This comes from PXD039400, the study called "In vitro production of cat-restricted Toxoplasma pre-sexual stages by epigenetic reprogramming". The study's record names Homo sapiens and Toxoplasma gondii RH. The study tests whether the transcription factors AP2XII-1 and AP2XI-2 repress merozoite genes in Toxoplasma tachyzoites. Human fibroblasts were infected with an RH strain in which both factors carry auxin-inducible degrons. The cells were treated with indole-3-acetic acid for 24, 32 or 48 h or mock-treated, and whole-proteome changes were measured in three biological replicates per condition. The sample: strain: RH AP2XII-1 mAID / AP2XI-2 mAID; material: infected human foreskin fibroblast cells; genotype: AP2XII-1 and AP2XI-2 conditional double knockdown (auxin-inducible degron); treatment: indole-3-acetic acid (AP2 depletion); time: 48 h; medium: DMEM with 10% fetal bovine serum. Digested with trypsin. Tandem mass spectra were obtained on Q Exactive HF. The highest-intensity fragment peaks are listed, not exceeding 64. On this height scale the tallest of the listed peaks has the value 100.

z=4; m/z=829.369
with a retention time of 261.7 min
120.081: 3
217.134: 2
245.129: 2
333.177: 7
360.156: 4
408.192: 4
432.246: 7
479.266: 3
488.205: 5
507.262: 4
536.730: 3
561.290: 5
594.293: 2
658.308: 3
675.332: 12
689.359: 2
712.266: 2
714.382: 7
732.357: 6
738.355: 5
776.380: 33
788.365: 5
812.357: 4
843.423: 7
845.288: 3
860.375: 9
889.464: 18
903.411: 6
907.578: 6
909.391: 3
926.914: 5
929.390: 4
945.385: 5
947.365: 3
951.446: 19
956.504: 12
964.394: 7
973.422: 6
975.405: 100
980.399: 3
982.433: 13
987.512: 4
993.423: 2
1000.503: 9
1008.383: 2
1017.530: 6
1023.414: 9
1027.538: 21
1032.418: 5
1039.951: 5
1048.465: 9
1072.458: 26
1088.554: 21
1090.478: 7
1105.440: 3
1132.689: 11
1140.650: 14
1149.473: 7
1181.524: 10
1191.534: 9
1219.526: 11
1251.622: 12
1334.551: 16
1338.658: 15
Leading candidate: YPFVSIEDPFDQDDFHSYAQLTNEVGEK plus an aluminium ion in place of three protons (+23.958 Da), site not determined, good
From protein: Enolase 2 (ENO2, Q9BPL7)
Location: 297-324
Organism: Toxoplasma gondii
Precursor neutral mass: 3313.447 Da
Peaks accounted for:
| m/z | ion |
|---|---|
| 333.177 | y3 |
| 432.246 | y4 |
| 561.290 | y5 |
| 675.332 | y6 |
| 776.380 | y7 |
| 889.464 | y8 |
| 1017.530 | y9 |
| 1088.554 | y10 |
| 1251.622 | y11 |
| 1338.658 | y12 |
| 738.355 | y13++ |
| 926.914 | y16++ |
| 1048.465 | y18++ |
| 408.192 | b3 |
| 507.262 | b4 |
| 594.293 | b5 |
| 860.375 | b7 |
| 975.405 | b8 |
| 1072.458 | b9 |
| 1219.526 | b10 |
| 1334.551 | b11 |
| 1032.418 | b17++ |
| 1149.473 | b19++ |
| 658.308 | y6-NH3 |
| 1000.503 | y9-NH3 |
| 982.433 | y17-NH3++ |
| 1039.951 | y18-NH3++ |
| 1023.414 | b17-H2O++ |
| 1105.440 | b18-NH3++ |
| 479.266 | a4 |
| 1191.534 | a10 |
| 217.134 | int PF-CO |
| 245.129 | int PF |
| 360.156 | int DPF |
| 120.081 | immonium F |